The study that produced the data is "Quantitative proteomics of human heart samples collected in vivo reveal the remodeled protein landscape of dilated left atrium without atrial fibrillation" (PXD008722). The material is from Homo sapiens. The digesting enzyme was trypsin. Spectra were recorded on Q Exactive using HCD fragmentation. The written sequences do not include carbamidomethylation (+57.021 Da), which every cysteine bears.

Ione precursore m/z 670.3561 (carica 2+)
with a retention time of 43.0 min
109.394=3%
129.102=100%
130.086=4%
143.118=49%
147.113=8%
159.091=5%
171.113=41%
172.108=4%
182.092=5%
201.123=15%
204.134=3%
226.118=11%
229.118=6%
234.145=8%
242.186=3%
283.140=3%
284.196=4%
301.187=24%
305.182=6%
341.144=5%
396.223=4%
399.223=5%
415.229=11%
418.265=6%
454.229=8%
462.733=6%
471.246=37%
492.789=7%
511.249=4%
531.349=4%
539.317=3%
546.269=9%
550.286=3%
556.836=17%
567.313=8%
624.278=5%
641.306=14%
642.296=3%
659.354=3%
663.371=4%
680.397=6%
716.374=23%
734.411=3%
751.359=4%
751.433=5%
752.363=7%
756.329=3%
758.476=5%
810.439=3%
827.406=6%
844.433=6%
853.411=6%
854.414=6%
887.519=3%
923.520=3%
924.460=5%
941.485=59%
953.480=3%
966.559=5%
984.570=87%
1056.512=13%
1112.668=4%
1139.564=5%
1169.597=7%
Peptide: AVLDPQGLMNPGK, 99%
Mods: none | Chemical formula: C58H98N16O18S | Error: +0.8 ppm | Intensity explained: 63% | Backbone bonds with an ion: 11 of 12 | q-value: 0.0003 | Protein's organism: Homo sapiens | Measured neutral mass: 1338.698 Da | Order not shown by the fragments: A1-V2
Peak identities:
y1: 147.113
y2: 204.134
y3: 301.187
y4: 415.229
y5: 546.269
y6: 659.354
y7: 716.374
y8: 844.433
y9: 941.485
y9^2: 471.246
y10: 1056.512
y11: 1169.597
b2: 171.113
b3: 284.196
b4: 399.223
y1-H2O: 129.102
y1-NH3: 130.086
y8-NH3: 827.406
y9-NH3: 924.460
y9-NH3^2: 462.733
a2: 143.118
int PQ: 226.118
int PQG: 283.140
int DPQ: 341.144
int PQGL: 396.223
int LDPQ: 454.229
int PQGLMN: 641.306
Likely interfering peptide: DLKPENLLLASK (2+), giving b2 229.118, y2 234.145, y3 305.182, y4 418.265, y5 531.349, y7 758.476, b7 810.439, y8 887.519, b8 923.520, y9 984.570, y10 1112.668